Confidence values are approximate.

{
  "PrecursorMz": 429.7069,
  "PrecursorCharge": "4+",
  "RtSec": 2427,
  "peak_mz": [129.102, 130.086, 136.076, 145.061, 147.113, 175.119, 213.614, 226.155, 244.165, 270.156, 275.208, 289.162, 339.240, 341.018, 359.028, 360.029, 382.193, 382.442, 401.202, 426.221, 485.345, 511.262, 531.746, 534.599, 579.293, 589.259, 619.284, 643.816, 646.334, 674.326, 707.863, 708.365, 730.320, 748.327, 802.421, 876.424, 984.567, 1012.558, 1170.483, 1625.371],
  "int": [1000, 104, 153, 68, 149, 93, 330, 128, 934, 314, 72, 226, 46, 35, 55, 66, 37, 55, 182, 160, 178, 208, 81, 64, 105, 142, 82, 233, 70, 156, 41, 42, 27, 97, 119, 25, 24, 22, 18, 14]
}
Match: DGEKEAFREDLHNR [0.99]
Formula: C71H110N24O26 | Calculated mass: 1714.8023 Da | Mass error: -2.2 ppm | Explained intensity: 31% | Bonds covered: 8 of 13 | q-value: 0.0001 | Measured neutral mass: 1714.798 Da
Interpreted peaks: y1 at 175.119, y2 at 289.162, y3 at 426.221, y3^2 at 213.614, y4^2 at 270.156, y9^2 at 579.293, y10^2 at 643.816, y11^2 at 707.863, b9^2 at 531.746, b10^2 at 589.259, a2 at 145.061, y11^2 isotope at 708.365

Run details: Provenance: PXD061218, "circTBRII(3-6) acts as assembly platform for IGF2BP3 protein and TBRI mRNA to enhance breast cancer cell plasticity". Species: Homo sapiens. The proteins underwent trypsin digestion. Recorded with HCD fragmentation (instrument: Orbitrap Exploris 480).